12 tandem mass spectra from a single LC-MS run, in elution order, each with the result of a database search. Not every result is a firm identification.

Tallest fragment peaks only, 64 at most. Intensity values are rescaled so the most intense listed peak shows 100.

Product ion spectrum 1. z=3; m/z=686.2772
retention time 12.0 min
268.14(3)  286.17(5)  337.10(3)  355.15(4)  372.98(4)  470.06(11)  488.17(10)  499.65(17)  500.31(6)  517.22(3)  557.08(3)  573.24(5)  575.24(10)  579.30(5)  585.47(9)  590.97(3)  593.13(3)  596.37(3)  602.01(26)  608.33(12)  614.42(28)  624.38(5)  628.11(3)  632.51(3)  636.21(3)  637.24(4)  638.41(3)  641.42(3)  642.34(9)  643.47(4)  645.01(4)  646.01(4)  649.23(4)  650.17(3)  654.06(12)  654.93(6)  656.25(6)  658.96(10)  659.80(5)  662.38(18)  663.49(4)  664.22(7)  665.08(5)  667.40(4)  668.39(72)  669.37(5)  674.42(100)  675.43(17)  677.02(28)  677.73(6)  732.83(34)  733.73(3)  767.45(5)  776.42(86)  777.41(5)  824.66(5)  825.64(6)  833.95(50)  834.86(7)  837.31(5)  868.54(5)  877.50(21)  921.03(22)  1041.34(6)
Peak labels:
517.22,y4+
499.65,y8++
573.24,y9++ +F
602.01,y10++ +G
732.83,y12++ +DM[Oxidation]
776.42,y13++ +S
833.95,y14++ +D
877.50,y15++ +S
585.47,y15+++
921.03,y16++ +S
614.42,y16+++
593.13,b6+
286.17,b3-H2O+
488.17,b5-H2O+
575.24,b6-H2O+
837.31,b8-H2O+
Candidate sequences:
- ESSSDSDM[Oxidation]GFHESQQNQK - 0.99
Explained intensity: 42%

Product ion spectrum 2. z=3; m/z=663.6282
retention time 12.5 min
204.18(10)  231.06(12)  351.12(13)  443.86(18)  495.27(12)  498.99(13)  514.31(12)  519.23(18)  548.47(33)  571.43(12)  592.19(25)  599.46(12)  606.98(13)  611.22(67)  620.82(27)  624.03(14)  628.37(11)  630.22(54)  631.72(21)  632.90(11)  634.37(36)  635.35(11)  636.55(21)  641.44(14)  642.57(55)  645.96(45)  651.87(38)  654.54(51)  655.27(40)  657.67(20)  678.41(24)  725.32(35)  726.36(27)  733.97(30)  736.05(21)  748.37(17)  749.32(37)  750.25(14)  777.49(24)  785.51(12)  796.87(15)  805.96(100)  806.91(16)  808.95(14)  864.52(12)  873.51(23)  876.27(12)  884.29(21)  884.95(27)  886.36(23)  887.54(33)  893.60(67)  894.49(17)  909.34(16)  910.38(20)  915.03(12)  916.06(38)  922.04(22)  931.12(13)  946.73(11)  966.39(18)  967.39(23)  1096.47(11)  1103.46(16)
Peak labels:
204.18,y2+ +GK
519.23,y5+ +VSE
634.37,y6+ +D
749.32,y7+ +N[Deamidated]
886.36,y8+ +H
733.97,y13++
777.49,y14++ +S
805.96,y15++ +G
887.54,y16++ +Y
592.19,y16+++
916.06,y17++ +G
611.22,y17+++
630.22,y18+++ +G
876.27,b9+
1103.46,b11+ +VQ
620.82,b12++ +H
678.41,b13++ +N[Deamidated]
736.05,b14++ +D
785.51,b15++ +V
893.60,b17++ +SE
922.04,b18++ +G
443.86,y8++ or y12+++
657.67,prec-H2O+++
635.35,y6+ M+1
750.25,y7+ M+1
Candidate sequences:
- TGGYGSHSEVQHN[Deamidated]DVSEGK - 0.98
Explained intensity: 49%

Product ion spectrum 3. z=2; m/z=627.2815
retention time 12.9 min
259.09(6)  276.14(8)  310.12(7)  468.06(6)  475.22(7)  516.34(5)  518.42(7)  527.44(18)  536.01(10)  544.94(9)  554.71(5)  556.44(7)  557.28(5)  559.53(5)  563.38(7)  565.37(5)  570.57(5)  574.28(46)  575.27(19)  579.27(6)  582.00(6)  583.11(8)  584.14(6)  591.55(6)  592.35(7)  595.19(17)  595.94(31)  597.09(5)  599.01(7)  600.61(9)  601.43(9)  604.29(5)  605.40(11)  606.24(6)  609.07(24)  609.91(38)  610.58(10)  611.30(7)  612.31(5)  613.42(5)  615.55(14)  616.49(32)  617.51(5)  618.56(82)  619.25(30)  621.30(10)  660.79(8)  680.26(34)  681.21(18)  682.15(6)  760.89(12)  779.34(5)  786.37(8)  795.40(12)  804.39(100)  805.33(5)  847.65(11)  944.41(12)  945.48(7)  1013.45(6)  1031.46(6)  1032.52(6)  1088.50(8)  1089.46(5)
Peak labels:
468.06,y5+
583.11,y6+ +D
680.26,y7+ +P
779.34,y8+ +V
527.44,y10++ +HH
475.22,b4+
574.28,b5+ +V
786.37,b7+ +PD
944.41,b9+ +SA
1031.46,b10+ +S
1088.50,b11+ +G
544.94,b11++
556.44,b5-H2O+
1013.45,b10-H2O+
618.56,prec-H2O++
619.25,prec-NH3++
575.27,b5+ M+1
681.21,y7+ M+1
945.48,b9+ M+1
1089.46,b11+ M+1
Candidate sequences:
- SLHHVPDSASGM[Oxidation] - 0.99
Explained intensity: 40%

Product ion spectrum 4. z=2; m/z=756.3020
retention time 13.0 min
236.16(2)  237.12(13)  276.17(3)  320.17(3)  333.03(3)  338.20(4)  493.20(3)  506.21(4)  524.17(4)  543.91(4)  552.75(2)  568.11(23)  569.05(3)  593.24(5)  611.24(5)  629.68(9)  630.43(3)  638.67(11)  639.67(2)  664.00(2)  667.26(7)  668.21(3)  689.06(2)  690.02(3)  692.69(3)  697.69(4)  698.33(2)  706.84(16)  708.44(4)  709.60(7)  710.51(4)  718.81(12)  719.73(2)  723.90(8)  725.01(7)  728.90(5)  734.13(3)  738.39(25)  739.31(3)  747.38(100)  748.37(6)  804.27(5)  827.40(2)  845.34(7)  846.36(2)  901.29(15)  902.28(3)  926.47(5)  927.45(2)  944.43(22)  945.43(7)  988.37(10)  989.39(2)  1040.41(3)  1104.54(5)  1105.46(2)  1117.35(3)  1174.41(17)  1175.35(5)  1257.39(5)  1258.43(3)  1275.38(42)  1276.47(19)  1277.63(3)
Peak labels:
236.16,y2+ +C[Carbamidomethyl]G
568.11,y5+ +C[Carbamidomethyl]GD
667.26,y6+ +V
804.27,y7+ +H
901.29,y8+ +P
988.37,y9+ +S
1117.35,y10+ +E
1174.41,y11+ +G
1275.38,y12+ +T
706.84,y13++ +H
237.12,b2+ +VH
338.20,b3+ +T
524.17,b5+ +GE
611.24,b6+ +S
708.44,b7+ +P
845.34,b8+ +H
944.43,b9+ +V
1104.54,b10+ +C[Carbamidomethyl]
718.81,b13++ +GDC[Carbamidomethyl]
333.03,y3-H2O+
1257.39,y12-H2O+
320.17,b3-H2O+
506.21,b5-H2O+
593.24,b6-H2O+
827.40,b8-H2O+
926.47,b9-H2O+
629.68,y12-H2O++ or b12-H2O++
638.67,y12++ or b12++
747.38,prec-H2O++
569.05,y5+ M+1
668.21,y6+ M+1
846.36,b8+ M+1
902.28,y8+ M+1
927.45,b9-H2O+ M+1
945.43,b9+ M+1
989.39,y9+ M+1
1105.46,b10+ M+1
1175.35,y11+ M+1
Candidate sequences:
- VHTGESPHVC[Carbamidomethyl]GDC[Carbamidomethyl]G - 0.99
Explained intensity: 75%

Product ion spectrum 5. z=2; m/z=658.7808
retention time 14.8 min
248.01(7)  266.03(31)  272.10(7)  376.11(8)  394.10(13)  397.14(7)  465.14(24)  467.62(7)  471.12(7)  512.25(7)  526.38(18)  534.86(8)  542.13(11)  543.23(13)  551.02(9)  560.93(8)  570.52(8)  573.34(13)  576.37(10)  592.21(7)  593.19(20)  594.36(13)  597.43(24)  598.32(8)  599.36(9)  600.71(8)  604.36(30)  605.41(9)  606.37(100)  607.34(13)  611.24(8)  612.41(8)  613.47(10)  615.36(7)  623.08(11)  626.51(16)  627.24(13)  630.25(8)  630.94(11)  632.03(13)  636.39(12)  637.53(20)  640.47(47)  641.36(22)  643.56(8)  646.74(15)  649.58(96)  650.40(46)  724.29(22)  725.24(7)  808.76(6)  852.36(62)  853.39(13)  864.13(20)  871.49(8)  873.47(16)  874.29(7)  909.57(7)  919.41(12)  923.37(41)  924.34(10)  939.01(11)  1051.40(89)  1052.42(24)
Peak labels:
266.03,y2+ +C[Carbamidomethyl]S
394.10,y3+ +Q
465.14,y4+ +A
593.19,y5+ +Q
615.36,y11++
611.24,b6+
724.29,b7+ +L
852.36,b8+ +Q
923.37,b9+ +A
1051.40,b10+ +Q
526.38,b10++
248.01,y2-H2O+
376.11,y3-H2O+
606.37,b11++ or y11-H2O++
649.58,prec-H2O++
725.24,b7+ M+1
853.39,b8+ M+1
924.34,b9+ M+1
1052.42,b10+ M+1
Candidate sequences:
- SGEAHELQAQC[Carbamidomethyl]S - 0.99
Explained intensity: 51%

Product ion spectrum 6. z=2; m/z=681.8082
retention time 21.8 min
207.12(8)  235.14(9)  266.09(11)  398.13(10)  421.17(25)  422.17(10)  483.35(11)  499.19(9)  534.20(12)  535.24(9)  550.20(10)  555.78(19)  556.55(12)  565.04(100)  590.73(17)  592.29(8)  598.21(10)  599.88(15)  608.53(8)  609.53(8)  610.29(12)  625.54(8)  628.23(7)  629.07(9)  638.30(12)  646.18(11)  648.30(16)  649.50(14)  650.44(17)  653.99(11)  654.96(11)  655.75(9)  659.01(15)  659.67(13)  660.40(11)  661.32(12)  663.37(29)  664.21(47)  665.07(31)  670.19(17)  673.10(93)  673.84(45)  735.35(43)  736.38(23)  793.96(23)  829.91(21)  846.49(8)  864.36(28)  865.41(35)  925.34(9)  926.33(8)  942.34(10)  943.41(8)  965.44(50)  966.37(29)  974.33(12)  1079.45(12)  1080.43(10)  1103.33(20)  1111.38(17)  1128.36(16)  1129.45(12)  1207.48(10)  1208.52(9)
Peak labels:
421.17,y3+ +HQH
534.20,y4+ +L
648.30,y5+ +N
735.35,y6+ +S
864.36,y7+ +E
965.44,y8+ +T
483.35,y8++
1128.36,y9+ +Y
565.04,y9++
638.30,y10++ +F
235.14,b2+ +SF
398.13,b3+ +Y
499.19,b4+ +T
628.23,b5+ +E
942.34,b8+ +SNL
1079.45,b9+ +H
1207.48,b10+ +Q
266.09,y2-H2O+
846.49,y7-H2O+
610.29,b5-H2O+
925.34,b8-NH3+
207.12,a2+
673.10,prec-H2O++
422.17,y3+ M+1
736.38,y6+ M+1
966.37,y8+ M+1
1080.43,b9+ M+1
1129.45,y9+ M+1
1208.52,b10+ M+1
Candidate sequences:
- SFYTESNLHQH - 0.99
Explained intensity: 52%

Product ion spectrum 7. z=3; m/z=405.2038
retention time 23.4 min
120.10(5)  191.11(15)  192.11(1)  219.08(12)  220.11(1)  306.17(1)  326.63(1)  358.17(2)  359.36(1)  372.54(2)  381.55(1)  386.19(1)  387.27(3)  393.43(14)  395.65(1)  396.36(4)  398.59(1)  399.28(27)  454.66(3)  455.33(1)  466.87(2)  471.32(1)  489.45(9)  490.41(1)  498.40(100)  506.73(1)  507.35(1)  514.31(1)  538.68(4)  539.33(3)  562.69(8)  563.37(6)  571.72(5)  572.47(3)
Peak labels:
358.17,y3+ +TTH
454.66,y8++
498.40,y9++ +S
571.72,y10++ +F
219.08,b2+ +AF
396.36,y7-H2O++
489.45,y9-H2O++
562.69,y10-H2O++
387.27,b4-H2O+
191.11,a2+
399.28,prec-H2O+++
120.10,imm(F)
Candidate sequences:
- AFSVHSNLTTH - 0.99
Explained intensity: 79%

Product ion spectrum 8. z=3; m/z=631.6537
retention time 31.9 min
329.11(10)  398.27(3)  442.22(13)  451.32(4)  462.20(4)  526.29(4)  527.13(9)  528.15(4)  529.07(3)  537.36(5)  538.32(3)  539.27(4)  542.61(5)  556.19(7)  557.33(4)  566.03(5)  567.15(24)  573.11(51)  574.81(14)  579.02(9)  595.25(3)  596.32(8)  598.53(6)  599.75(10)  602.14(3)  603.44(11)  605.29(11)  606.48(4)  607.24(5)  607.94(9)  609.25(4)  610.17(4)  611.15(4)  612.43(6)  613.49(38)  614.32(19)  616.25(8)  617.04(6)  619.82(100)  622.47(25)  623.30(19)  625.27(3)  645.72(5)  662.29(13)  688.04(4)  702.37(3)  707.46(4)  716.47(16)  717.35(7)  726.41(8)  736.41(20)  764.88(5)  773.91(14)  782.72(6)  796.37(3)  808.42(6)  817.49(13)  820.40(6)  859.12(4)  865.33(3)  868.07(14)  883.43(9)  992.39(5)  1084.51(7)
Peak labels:
329.11,y3+ +PGR
442.22,y4+ +L
605.29,y5+ +Y
662.29,y6+ +G
820.40,y8+ +GT
992.39,y10+ +GN[Deamidated]
574.81,y11++ +R
688.04,y13++ +IL
716.47,y14++ +G
817.49,y16++ +SD
868.07,y17++ +T
579.02,y17+++
462.20,b5+
451.32,b9++
537.36,b11++ +GN[Deamidated]
616.25,b13++ +GT
726.41,b15++ +GY
622.47,y12-H2O++
573.11,y17-H2O+++
883.43,b9-H2O+
773.91,y15++ or b16-H2O++
606.48,y5+ M+1
Candidate sequences:
- ASTSDGILRGN[Deamidated]GTGYLPGR - 0.95
Explained intensity: 39%

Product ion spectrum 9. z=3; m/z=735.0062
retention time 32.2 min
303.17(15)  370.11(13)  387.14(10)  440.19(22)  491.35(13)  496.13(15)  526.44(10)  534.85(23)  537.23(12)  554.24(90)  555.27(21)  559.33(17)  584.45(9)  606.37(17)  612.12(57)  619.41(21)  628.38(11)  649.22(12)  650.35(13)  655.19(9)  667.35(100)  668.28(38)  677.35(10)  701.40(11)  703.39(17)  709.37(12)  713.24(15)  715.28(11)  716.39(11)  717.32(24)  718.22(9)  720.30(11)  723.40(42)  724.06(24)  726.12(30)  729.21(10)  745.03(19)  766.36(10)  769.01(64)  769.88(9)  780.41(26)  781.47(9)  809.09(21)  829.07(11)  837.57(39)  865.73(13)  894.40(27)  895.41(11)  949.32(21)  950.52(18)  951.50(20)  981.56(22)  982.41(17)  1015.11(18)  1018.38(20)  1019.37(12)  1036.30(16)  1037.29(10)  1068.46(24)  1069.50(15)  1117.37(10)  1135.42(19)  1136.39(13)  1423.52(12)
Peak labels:
303.17,y2+ +QR
440.19,y3+ +H
554.24,y4+ +N
667.35,y5+ +I
780.41,y6+ +L
894.40,y7+ +N
981.56,y8+ +S
1068.46,y9+ +S
534.85,y9++
584.45,y10++ +V
701.40,y12++ +FS
745.03,y13++ +S
809.09,y14++ +K
837.57,y15++ +G
370.11,b3+ +C[Pyro-carbamidomethyl]PE
715.28,b6+ +C[Carbamidomethyl]GK
949.32,b8+ +SF
1036.30,b9+ +S
1135.42,b10+ +V
1423.52,b13+ +SSN
769.01,b14++ +L
1015.11,b18++
537.23,y4-NH3+
650.35,y5-NH3+
1018.38,b9-H2O+
1117.37,b10-H2O+
703.39,b13-H2O++
612.12,y16+++ or b11++
655.19,b12++ or y17+++
729.21,prec-H2O+++
555.27,y4+ M+1
668.28,y5+ M+1
781.47,y6+ M+1
895.41,y7+ M+1
982.41,y8+ M+1
1019.37,b9-H2O+ M+1
1037.29,b9+ M+1
1069.50,y9+ M+1
1136.39,b10+ M+1
Candidate sequences:
- C[Pyro-carbamidomethyl]PEC[Carbamidomethyl]GKSFSVSSNLINHQR - 0.70

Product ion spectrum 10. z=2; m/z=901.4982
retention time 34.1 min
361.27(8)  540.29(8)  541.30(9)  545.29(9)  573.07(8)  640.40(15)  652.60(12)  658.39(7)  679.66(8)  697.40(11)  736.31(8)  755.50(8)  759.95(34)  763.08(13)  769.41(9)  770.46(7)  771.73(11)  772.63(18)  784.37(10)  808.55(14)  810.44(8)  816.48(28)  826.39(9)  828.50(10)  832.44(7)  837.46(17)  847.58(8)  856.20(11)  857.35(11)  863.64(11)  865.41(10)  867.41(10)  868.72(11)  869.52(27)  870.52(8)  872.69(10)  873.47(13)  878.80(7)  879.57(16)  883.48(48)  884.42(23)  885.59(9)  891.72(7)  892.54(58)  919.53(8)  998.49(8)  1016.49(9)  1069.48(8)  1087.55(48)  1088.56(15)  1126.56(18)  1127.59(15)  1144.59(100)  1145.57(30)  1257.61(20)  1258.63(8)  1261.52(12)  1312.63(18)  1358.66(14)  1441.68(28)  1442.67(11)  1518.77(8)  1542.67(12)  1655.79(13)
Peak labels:
361.27,y3+ +TLK
832.44,y7+
919.53,y8+ +S
1087.55,y10+ +PA
1144.59,y11+ +G
573.07,y11++
1257.61,y12+ +I
1358.66,y13+ +T
1518.77,y14+ +C[Carbamidomethyl]
759.95,y14++
816.48,y15++ +I
873.47,y16++ +I
545.29,b5+
883.48,b9+
1126.56,b11+ +SR
1312.63,b13+ +SV
1441.68,b14+ +E
1542.67,b15+ +T
1655.79,b16+ +L
828.50,b16++
1069.48,y10-H2O+
640.40,b6-H2O+
697.40,b7-H2O+
865.41,b9-H2O+
784.37,a8+
892.54,prec-H2O++
884.42,b9+ M+1
1088.56,y10+ M+1
1145.57,y11+ M+1
1258.63,y12+ M+1
1442.67,b14+ M+1
Candidate sequences:
- GIIC[Carbamidomethyl]TIGPASRSVETLK - 0.99
Explained intensity: 65%

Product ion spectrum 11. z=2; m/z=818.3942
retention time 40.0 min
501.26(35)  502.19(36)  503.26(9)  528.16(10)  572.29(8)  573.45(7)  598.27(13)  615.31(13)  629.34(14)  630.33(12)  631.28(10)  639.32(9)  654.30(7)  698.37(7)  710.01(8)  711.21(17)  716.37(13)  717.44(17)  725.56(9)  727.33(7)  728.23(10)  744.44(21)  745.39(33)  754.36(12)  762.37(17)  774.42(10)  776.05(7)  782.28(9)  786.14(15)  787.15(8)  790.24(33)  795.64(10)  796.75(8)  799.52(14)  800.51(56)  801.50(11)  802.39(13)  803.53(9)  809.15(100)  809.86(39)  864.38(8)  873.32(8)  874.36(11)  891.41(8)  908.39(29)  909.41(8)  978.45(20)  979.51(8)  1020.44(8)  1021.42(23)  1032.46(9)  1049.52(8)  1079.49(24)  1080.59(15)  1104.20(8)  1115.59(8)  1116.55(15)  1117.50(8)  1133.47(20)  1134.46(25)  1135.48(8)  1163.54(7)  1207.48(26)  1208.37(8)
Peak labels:
745.39,y7+
908.39,y8+ +Y
1021.42,y9+ +I
1207.48,y11+ +GE
754.36,y14++ +NSV
615.31,b6+
728.23,b7+ +I
978.45,b9+ +YS
528.16,y5-NH3+
727.33,y7-H2O+
1133.47,y10-NH3+
598.27,b6-NH3+
711.21,b7-NH3+
873.32,b8-H2O+
874.36,b8-NH3+
809.15,prec-H2O++
909.41,y8+ M+1
979.51,b9+ M+1
1208.37,y11+ M+1
Candidate sequences:
- QNSVGEIYSLQGHGF - 0.99
Explained intensity: 37%

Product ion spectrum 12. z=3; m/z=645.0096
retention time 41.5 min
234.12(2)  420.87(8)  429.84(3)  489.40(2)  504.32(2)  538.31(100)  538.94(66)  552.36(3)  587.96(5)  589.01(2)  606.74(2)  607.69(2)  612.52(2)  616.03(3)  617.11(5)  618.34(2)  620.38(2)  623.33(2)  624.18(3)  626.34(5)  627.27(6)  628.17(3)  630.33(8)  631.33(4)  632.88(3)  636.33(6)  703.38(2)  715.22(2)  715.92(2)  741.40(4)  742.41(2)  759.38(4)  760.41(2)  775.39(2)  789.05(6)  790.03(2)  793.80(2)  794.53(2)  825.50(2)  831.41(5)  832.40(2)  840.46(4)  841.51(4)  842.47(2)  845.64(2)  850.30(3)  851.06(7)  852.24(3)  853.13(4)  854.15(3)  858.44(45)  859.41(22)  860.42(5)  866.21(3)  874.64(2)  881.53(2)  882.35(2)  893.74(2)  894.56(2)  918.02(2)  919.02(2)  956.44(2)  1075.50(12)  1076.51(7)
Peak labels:
831.41,y8+
1075.50,y10+ +PM[Oxidation]
538.31,y10++
587.96,y11++ +V
789.05,y15++
853.13,y16++ +K
759.38,b7+
858.44,b8+ +V
429.84,b8++
616.03,b12++
741.40,b7-H2O+
840.46,b8-H2O+
742.41,b7-H2O+ M+1
760.41,b7+ M+1
832.40,y8+ M+1
859.41,b8+ M+1
1076.51,y10+ M+1
Candidate sequences:
- DLKFPASVPM[Oxidation]GAQDLISK - 0.99
Explained intensity: 53%

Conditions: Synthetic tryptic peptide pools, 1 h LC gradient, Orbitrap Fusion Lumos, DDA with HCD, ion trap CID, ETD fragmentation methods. Sample details: run type: standard; material: synthetic tryptic peptide pool. The spectra were recorded with CID fragmentation. Fragment masses are of low resolution, good to about 0.5 m/z. No biological sample was used; the peptides were synthesised.